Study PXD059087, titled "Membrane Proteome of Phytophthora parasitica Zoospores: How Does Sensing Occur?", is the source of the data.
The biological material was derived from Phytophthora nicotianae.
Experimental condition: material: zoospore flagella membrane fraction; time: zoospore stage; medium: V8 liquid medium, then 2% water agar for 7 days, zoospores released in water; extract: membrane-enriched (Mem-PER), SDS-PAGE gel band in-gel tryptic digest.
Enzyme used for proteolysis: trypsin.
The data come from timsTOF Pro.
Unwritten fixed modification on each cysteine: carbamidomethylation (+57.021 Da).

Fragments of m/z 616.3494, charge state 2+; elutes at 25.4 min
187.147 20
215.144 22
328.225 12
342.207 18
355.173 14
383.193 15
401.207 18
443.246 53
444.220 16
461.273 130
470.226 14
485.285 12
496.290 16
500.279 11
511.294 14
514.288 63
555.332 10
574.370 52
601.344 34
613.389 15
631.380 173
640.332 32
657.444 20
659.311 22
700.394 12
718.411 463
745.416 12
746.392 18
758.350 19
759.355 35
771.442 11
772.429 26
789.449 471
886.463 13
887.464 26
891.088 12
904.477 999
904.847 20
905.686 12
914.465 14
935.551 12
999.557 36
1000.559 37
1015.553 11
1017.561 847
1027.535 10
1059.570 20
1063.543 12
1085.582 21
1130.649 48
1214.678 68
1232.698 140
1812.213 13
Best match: TLIDASGISQVK [confident, 99%]
PTMs: none
Chemical formula: C53H94N14O19
Calculated mass: 1230.6820 Da
Precursor error: +1.8 ppm
Intensity explained: 81%
Bonds covered: 8 of 11
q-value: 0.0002
Protein match: Proteasome subunit beta (L914_03546, W2JLM1)
Ions assigned: a2 187.147, b3 328.225, y4 461.273, y10-H2O++ 500.279, b5 514.288, y6 631.380, b7-H2O 640.332, y7-H2O 700.394, y7 718.411, y8-H2O 771.442, y8-NH3 772.429, y8 789.449, y9-H2O 886.463, y9 904.477, y10-H2O 999.557, y10-H2O M+1 1000.559, y10 1017.561, b11 1085.582, y11 1130.649